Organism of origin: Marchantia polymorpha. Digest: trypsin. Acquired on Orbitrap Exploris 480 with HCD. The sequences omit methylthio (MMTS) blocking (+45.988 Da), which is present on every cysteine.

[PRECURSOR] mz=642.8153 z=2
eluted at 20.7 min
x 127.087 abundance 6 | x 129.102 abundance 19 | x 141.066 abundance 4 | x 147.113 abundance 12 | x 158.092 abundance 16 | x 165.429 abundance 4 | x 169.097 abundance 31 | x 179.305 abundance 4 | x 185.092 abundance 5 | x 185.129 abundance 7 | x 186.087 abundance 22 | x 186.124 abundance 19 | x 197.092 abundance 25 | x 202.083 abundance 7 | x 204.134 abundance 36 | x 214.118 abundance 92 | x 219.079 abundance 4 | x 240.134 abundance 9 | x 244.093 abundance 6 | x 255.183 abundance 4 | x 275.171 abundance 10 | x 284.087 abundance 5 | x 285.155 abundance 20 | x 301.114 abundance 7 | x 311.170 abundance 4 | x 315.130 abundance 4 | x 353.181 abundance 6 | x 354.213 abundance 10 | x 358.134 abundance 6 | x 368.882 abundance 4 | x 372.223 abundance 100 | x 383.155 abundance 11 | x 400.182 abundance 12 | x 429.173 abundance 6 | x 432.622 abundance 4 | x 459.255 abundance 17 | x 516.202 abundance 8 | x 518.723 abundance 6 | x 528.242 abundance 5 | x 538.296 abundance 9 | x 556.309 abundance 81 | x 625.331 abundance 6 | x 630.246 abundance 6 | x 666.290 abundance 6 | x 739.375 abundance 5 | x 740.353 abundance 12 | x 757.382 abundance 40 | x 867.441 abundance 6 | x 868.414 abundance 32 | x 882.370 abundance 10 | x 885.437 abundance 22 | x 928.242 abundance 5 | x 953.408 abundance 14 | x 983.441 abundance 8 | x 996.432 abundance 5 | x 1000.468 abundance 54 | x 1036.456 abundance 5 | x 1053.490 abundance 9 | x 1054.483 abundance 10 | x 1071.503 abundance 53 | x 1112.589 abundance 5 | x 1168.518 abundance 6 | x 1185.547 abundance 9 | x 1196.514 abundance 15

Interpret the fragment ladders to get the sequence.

Since the precursor at m/z 642.8153 has charge 2+, its neutral mass is 1283.616 Da.

y series, C-terminal end first, starting from the mass of water plus a proton (19.018):
y1 147.113: +128.095 = K
y2 204.134: +57.021 = G
y3 275.171: +71.037 = A
y4 372.223: +97.052 = P
y5 459.255: +87.032 = S
y6 556.309: +97.054 = P
y8 757.382: +201.073 = a mass that would fit N + S
y9 885.437: +128.055 = Q
y10 1000.468: +115.031 = D
y11 1071.503: +71.035 = A
y12 1185.547: +114.044 = N
From the last y ion to the whole peptide (MH+): 99.08 = V

Starting from a proton (1.007), the b series reads from the N-terminus:
b2 214.118: +213.111 = a mass that would fit G + R, or N + V
b3 285.155: +71.037 = A
b4 400.182: +115.027 = D
b5 528.242: +128.060 = Q

What the steps support is VNADQ<201.073>PSPAGK; they leave the rest open.

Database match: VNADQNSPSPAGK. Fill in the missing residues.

201.073: NS, 201.075 by calculation
The whole peptide comes to 1283.611 Da, against 1283.616 measured.

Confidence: 90%
Interpreted peaks:
m/z 129.102: y1-H2O
m/z 147.113: y1
m/z 158.092: internal NA-CO
m/z 169.097: internal PA
m/z 185.092: internal SP
m/z 186.087: internal NA
m/z 186.124: a2
m/z 197.092: b2-NH3
m/z 202.083: internal NS
m/z 204.134: y2
m/z 214.118: b2
m/z 244.093: internal DQ
m/z 275.171: y3
m/z 285.155: b3
m/z 301.114: internal NAD
m/z 315.130: internal ADQ
m/z 353.181: internal PSPA
m/z 354.213: y4-H2O
m/z 358.134: internal DQN
m/z 372.223: y4
m/z 383.155: b4-NH3
m/z 400.182: b4
m/z 429.173: internal NADQ
m/z 459.255: y5
m/z 528.242: b5
m/z 538.296: y6-H2O
m/z 556.309: y6
m/z 625.331: y7-H2O
m/z 739.375: y8-H2O
m/z 740.353: y8-NH3
m/z 757.382: y8
m/z 868.414: y9-NH3
m/z 885.437: y9
m/z 983.441: y10-NH3
m/z 1000.468: y10
m/z 1053.490: y11-H2O
m/z 1054.483: y11-NH3
m/z 1071.503: y11
m/z 1168.518: y12-NH3
m/z 1185.547: y12